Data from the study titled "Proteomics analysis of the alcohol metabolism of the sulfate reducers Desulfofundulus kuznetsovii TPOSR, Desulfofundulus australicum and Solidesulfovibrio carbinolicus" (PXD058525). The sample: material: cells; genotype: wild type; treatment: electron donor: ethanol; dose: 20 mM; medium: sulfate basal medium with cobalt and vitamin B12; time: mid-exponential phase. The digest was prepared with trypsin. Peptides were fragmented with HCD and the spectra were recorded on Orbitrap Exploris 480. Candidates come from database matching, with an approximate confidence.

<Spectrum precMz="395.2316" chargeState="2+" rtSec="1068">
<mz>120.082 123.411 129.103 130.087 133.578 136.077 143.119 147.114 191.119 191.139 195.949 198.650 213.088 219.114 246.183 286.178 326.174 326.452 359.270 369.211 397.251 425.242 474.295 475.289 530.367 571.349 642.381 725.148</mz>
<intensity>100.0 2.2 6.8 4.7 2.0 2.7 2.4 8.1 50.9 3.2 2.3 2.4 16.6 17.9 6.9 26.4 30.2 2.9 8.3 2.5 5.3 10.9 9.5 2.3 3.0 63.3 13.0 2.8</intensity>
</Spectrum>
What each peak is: 147.114 = y1 | 246.183 = y2 | 359.270 = y3 | 474.295 = y4 | 571.349 = y5 | 286.178 = y5^2 | 642.381 = y6 | 219.114 = b2 | 129.103 = y1-H2O | 130.087 = y1-NH3 | 191.119 = a2 | 213.088 = PD internal | 326.174 = PDI internal | 425.242 = PDIV internal | 120.082 = F immonium
ID: FAPDIVK
How sure: 0.99
Modifications: none; Elemental formula: C38H60N8O10; Error: +6.8 ppm; Explained intensity: 91%; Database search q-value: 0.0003; Order not fixed by the main ion series: none